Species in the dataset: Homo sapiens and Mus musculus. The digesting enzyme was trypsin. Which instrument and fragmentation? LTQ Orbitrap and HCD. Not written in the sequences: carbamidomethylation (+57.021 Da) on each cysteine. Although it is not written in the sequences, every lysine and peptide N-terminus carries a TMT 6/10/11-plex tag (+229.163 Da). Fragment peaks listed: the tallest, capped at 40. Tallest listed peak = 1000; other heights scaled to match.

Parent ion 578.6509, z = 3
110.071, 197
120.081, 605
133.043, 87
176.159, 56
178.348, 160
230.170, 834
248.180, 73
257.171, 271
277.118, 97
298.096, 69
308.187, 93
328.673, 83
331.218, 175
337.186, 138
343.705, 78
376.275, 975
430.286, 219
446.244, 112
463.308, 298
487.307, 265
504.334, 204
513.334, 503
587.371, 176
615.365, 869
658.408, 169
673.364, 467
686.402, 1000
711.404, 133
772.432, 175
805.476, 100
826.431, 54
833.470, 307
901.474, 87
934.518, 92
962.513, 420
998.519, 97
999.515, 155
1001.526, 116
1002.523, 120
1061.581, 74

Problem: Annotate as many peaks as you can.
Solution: 376.275 is y1 +K; 513.334 is y2 +H; 257.171 is y2^2+; 673.364 is y3 +C; 337.186 is y3^2+; 772.432 is y4 +V; 901.474 is y5 +E; 331.218 is b1 +T; 430.286 is b2 +V; 487.307 is b3 +G; 615.365 is b4 +Q; 686.402 is b5 +A; 833.470 is b6 +F; 962.513 is b7 +E; 1061.581 is b8 +V; 328.673 is y3-17^2+; 587.371 is a4; 658.408 is a5; 805.476 is a6; 934.518 is a7; 277.118 is int(FE); 298.096 is int(CH); 110.071 is H immonium; 120.081 is F immonium; 133.043 is C(cam) immonium; 230.170 is whole tag

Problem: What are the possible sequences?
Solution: {"TVGQAFEVCHK": "firm, 99%"}